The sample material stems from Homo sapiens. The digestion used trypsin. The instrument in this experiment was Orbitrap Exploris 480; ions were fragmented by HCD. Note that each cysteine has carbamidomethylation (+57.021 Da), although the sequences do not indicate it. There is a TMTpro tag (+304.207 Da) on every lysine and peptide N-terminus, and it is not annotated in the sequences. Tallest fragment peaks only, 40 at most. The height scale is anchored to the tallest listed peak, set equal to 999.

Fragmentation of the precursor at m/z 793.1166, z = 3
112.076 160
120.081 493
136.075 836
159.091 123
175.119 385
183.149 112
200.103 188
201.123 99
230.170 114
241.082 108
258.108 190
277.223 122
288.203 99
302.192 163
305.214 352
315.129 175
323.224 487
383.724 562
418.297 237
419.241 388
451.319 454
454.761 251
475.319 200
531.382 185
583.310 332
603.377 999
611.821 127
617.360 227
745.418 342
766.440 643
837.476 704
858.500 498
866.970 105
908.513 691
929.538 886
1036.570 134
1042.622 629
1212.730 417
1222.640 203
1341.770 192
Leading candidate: GLQYAAQEGLLALQSELLR 98%
Mods: only the fixed ones | Elemental formula: C100[13C]7H178N26[15N]2O32 | Precursor error: -2.4 ppm | Explained intensity: 66% | Cleavages seen: 15 of 18 | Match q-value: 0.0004 | Measured neutral mass: 2376.328 Da | Residues the ladder does not order: G1-L2, S15-L17
What each peak is:
112.076 160 unknown
120.081 493 unknown
136.075 836 imm(Y)
159.091 123 unknown
175.119 385 y1
183.149 112 unknown
200.103 188 internal AQ
201.123 99 unknown
230.170 114 unknown
241.082 108 unknown
258.108 190 internal QE
277.223 122 unknown
288.203 99 y2
302.192 163 unknown
305.214 352 intact tag
315.129 175 internal QEG
323.224 487 unknown
383.724 562 unknown
418.297 237 unknown
419.241 388 unknown
451.319 454 unknown
454.761 251 unknown
475.319 200 b2
531.382 185 unknown
583.310 332 unknown
603.377 999 b3
611.821 127 unknown
617.360 227 y5
745.418 342 y6
766.440 643 b4
837.476 704 b5
858.500 498 y7
866.970 105 unknown
908.513 691 b6
929.538 886 y8
1036.570 134 b7
1042.622 629 y9
1212.730 417 y11
1222.640 203 b9
1341.770 192 y12